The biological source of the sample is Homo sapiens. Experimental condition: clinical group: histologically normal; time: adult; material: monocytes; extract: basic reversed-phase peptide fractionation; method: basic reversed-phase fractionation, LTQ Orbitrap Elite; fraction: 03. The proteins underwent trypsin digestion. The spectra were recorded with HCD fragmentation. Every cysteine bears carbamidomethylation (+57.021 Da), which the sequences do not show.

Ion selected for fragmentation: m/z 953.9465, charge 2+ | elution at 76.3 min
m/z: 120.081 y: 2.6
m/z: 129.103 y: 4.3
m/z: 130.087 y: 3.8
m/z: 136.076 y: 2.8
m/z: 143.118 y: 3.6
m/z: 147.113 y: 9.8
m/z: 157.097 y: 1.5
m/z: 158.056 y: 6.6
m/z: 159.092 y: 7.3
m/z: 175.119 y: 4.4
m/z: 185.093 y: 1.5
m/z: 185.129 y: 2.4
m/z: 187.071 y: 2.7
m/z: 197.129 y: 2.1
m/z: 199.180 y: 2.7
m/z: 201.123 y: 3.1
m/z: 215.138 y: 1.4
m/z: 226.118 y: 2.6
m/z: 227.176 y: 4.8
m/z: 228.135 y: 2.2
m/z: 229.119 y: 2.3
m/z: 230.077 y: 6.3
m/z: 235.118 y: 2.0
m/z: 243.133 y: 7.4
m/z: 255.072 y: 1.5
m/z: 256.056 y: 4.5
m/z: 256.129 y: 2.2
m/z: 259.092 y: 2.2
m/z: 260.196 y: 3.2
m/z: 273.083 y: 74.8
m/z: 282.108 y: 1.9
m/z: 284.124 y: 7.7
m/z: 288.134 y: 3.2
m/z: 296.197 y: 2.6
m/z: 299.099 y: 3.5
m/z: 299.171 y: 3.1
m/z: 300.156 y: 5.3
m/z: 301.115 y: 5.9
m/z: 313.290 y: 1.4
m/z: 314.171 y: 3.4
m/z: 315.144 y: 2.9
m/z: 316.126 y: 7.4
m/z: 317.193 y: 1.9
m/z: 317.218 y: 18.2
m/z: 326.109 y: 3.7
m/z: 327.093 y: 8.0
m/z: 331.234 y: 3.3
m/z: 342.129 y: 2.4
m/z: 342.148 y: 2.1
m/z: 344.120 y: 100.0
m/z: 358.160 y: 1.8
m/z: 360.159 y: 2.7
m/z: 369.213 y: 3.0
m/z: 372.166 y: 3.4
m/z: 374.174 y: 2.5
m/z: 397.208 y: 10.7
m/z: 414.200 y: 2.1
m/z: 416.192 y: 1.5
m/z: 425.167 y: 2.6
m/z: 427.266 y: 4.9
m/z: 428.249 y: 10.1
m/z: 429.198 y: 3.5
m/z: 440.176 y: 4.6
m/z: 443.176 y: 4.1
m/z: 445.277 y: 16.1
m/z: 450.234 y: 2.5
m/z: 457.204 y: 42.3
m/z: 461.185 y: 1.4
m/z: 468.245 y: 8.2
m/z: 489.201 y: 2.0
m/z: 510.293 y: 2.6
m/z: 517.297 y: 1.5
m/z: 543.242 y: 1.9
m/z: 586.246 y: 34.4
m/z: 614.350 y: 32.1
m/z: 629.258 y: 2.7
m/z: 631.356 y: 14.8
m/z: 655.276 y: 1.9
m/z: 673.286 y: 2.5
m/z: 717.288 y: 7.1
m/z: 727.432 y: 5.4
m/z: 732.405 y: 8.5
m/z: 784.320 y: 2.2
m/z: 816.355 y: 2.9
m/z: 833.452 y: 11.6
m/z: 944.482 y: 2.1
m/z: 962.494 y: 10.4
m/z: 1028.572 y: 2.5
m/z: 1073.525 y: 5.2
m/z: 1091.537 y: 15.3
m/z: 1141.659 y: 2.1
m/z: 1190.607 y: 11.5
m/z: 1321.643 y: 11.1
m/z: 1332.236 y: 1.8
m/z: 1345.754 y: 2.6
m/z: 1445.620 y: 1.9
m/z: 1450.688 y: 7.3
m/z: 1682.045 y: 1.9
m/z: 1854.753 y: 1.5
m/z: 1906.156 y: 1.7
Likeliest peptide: [Carbamyl]-NDALEMVEETTWQGLK (prob. 99%)
Formula: C81H127N21O30S
Calculated monoisotopic mass: 1905.8778 Da
Matched intensity: 75%
Bond coverage: 15 of 15
Protein match: Very long-chain specific acyl-CoA dehydrogenase, mitochondrial (ACADVL, P49748)
Location: 122-137
Taxon: Homo sapiens
Order not fixed by the main ion series: none
Ion assignments:
- y1+, 147.113
- y2+, 260.196
- y3+, 317.218
- y4+, 445.277
- y5+, 631.356
- y6+, 732.405
- y7+, 833.452
- y8+, 962.494
- y9+, 1091.537
- y10+, 1190.607
- y11+, 1321.643
- y12+, 1450.688
- b1+, 158.056
- b2+, 273.083
- b3+, 344.120
- b4+, 457.204
- b5+, 586.246
- b6+, 717.288
- b7+, 816.355
- y1-H2O+, 129.103
- y1-NH3+, 130.087
- y4-H2O+, 427.266
- y4-NH3+, 428.249
- y8-H2O+, 944.482
- y9-H2O+, 1073.525
- b2-H2O+, 255.072
- b2-NH3+, 256.056
- b3-H2O+, 326.109
- b3-NH3+, 327.093
- b4-NH3+, 440.176
- a3+, 316.126
- AL internal, 185.129
- DA internal, 187.071
- VE-CO internal, 201.123
- LE-CO internal, 215.138
- VE internal, 229.119
- LE internal, 243.133
- EE internal, 259.092
- TW internal, 288.134
- QGL internal, 299.171
- DAL internal, 300.156
- ALE internal, 314.171
- WQ internal, 315.144
- EMV-H2O internal, 342.148
- VEE internal, 358.160
- EMV internal, 360.159
- WQG internal, 372.166
- LEM internal, 374.174
- TWQ internal, 416.192
- DALE internal, 429.198
- EETT internal, 461.185
- EMVE internal, 489.201
- Imm-W, 159.092